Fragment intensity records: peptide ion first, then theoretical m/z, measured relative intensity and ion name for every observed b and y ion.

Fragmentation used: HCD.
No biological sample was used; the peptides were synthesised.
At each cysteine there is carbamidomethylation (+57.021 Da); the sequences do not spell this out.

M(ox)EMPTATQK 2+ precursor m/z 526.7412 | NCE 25
645.3566 999 "y6"
277.0853 468 "b2"
408.1258 440 "b3"
776.3971 382 "y7"
323.1819 67 "y6^2+"
905.4397 59 "y8"
376.2191 40 "y3"
388.7022 34 "y7^2+"
147.1128 33 "y1"
447.2562 30 "y4"
275.1714 27 "y2"
548.3038 24 "y5"
778.3110 16 "b7"
677.2633 15 "b6"
906.3696 9 "b8"
606.2262 4 "b5"
505.1785 4 "b4"

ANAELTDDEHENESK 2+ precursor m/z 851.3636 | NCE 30
1316.5601 999 "y11"
257.1244 759 "b3"
386.1670 652 "b4"
1445.6027 615 "y12"
778.3108 302 "b14^2+"
186.0873 282 "b2"
147.1128 135 "y1"

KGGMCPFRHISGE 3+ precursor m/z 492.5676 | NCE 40
148.0604 999 "y1"
205.0819 572 "y2"
536.2524 393 "b9^2+"
942.4792 357 "y8"
292.1139 172 "y3"
467.7229 160 "b8^2+"
374.1856 139 "b4"
698.3580 119 "y6"
534.2163 87 "b5"
934.4386 80 "b8"
845.4265 73 "y7"
542.2569 58 "y5"
778.3375 57 "b7"
471.7432 48 "y8^2+"
1102.5099 45 "y9"
186.1237 44 "b2"
592.7944 41 "b10^2+"
551.7585 40 "y9^2+"
674.3003 37 "y12^2+"
1071.4976 30 "b9"
636.3104 19 "b11^2+"
405.1980 15 "y4"